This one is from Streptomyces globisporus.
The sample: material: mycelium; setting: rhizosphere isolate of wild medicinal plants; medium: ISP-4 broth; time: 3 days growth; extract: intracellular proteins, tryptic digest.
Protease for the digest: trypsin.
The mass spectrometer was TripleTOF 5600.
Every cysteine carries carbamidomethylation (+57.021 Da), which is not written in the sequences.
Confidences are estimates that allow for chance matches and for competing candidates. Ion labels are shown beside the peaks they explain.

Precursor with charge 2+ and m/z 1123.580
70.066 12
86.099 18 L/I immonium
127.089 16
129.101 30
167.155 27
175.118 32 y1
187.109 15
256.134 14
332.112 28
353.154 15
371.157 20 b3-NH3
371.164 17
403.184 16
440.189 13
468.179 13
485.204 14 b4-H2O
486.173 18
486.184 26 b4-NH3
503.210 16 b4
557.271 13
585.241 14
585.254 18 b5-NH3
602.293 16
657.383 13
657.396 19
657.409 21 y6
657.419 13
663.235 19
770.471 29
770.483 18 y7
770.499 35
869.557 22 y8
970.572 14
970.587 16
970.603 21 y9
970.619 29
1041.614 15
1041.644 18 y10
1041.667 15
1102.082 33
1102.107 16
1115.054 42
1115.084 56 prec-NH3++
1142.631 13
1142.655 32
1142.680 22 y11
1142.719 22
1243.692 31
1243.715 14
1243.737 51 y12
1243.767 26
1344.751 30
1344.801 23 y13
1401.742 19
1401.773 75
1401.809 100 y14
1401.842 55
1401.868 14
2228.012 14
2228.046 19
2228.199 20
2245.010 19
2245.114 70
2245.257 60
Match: (carb)-KTDDVAGDGTTTATVLAQALVR
Match confidence: tentative
Precursor neutral mass: 2245.145 Da